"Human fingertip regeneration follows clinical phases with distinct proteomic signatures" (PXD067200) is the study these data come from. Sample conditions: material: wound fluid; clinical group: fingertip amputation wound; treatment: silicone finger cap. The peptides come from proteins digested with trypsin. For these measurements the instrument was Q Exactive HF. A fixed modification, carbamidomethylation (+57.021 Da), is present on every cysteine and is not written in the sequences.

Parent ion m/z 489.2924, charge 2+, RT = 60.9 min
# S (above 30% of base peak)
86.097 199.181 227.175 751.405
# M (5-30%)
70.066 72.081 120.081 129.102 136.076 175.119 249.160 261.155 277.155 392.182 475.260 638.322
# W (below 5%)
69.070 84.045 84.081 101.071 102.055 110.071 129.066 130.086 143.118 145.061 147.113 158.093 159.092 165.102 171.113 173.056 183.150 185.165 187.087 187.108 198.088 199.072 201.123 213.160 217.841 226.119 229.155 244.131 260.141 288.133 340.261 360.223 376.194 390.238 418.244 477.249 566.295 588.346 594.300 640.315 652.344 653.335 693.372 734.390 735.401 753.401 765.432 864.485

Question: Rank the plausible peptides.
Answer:
- LLYIGKDR (confidence 99%)

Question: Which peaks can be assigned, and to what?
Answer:
immonium L/I 86.097
a2 199.181
b2 227.175
y6 751.405
y4 475.260
immonium Y 136.076
int(LY-CO) 249.160
y1 175.119
int(LY) 277.155
immonium K-NH3 84.081
y5 588.346
y7 864.485
y3 418.244
y6-NH3 734.390
int(KD) 244.131
int(IG-CO) 143.118
b3 390.238
int(IG) 171.113
y1-NH3 158.093